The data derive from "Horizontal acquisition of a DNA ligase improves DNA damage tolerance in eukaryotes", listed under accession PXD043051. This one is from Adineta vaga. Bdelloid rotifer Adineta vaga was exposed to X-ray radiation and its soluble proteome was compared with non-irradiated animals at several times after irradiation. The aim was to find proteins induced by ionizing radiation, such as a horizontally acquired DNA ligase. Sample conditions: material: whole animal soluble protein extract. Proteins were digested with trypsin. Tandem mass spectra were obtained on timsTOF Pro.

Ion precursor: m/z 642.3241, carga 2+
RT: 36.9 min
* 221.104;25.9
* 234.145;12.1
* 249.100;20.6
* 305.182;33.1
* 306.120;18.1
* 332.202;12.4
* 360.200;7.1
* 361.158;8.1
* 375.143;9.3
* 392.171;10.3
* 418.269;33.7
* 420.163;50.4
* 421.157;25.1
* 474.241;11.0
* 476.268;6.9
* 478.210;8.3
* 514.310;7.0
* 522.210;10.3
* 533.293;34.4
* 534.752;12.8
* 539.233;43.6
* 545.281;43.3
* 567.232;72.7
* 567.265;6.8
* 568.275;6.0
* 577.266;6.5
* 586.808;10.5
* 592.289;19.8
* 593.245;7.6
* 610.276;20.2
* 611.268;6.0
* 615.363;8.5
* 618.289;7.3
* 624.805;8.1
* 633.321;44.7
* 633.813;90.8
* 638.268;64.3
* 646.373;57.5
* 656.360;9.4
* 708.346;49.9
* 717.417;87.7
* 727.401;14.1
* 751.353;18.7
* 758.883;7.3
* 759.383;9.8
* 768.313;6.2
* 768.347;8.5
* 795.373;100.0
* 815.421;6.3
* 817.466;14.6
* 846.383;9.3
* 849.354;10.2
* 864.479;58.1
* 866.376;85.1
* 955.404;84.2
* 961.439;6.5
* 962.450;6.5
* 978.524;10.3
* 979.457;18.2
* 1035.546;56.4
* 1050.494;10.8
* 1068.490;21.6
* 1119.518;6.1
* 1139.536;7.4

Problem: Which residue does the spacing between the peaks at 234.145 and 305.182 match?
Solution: The distance between the peaks is 71.037, which fits the residue mass of alanine (A), 71.037.

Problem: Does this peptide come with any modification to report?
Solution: Modified: yes (cyclisation to pyroglutamate on the N-terminus).

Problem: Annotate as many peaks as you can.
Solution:
234.145,y2+ +SK
305.182,y3+ +A
418.269,y4+ +L
533.293,y5+ +D
646.373,y6+ +L
717.417,y7+ +A
864.479,y8+ +F
978.524,y9+ +N
1035.546,y10+ +G
586.808,y11++ +H
249.100,b2+ +(pyro)-EH
306.120,b3+ +G
420.163,b4+ +N
567.232,b5+ +F
638.268,b6+ +A
751.353,b7+ +L
866.376,b8+ +D
979.457,b9+ +L
1050.494,b10+ +A
849.354,b8-NH3+
1119.518,b11-H2O+
221.104,a2+
392.171,a4+
539.233,a5+
610.276,a6+
633.321,precursor-H2O++
633.813,precursor-NH3++

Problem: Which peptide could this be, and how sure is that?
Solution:
1) (pyro)-EHGNFALDLASK (prob. 0.85)
2) other (prob. 0.15)